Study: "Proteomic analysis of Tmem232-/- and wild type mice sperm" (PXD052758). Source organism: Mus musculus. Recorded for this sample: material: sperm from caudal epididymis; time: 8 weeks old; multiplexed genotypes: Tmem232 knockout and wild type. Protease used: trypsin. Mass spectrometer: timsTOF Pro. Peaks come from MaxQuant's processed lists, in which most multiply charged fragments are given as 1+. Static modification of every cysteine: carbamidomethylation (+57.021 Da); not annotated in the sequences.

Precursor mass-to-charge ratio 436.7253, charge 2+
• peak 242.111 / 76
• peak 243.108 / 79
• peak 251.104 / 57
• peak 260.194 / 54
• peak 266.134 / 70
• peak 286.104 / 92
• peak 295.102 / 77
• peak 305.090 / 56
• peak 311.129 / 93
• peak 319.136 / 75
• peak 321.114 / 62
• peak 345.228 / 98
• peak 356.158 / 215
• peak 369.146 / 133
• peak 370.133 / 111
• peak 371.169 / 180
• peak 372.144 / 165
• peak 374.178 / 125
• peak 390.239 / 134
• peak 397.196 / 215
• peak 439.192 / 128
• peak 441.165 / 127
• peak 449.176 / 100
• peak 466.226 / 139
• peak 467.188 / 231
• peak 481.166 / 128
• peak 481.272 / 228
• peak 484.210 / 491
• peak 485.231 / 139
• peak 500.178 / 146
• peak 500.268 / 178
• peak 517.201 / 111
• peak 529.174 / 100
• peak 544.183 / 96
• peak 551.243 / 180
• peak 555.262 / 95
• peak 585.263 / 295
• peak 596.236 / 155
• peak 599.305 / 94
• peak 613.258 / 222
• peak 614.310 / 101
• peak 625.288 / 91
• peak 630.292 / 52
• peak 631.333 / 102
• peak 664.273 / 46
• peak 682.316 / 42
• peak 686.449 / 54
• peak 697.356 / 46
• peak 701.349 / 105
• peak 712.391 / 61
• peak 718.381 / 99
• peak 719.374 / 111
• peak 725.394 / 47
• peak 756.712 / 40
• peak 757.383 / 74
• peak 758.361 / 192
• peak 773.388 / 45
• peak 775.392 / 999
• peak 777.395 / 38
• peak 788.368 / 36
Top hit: PGSNQEIK 99%
Intensity explained: 48%; Bond coverage: 6 of 7; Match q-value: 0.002; Observed mass: 871.436 Da; Peptide ends: one end was not made by the enzyme
Marked peaks:
775.392 y7
484.210 b5
585.263 a6
467.188 b5-NH3
613.258 b6
356.158 b4
758.361 y7-NH3
500.268 y4-NH3
596.236 b6-NH3
485.231 internal NQEI
701.349 y6-NH3
631.333 y5
614.310 y5-NH3
718.381 y6
243.108 internal NQ
242.111 b3
757.383 y7-H2O
260.194 y2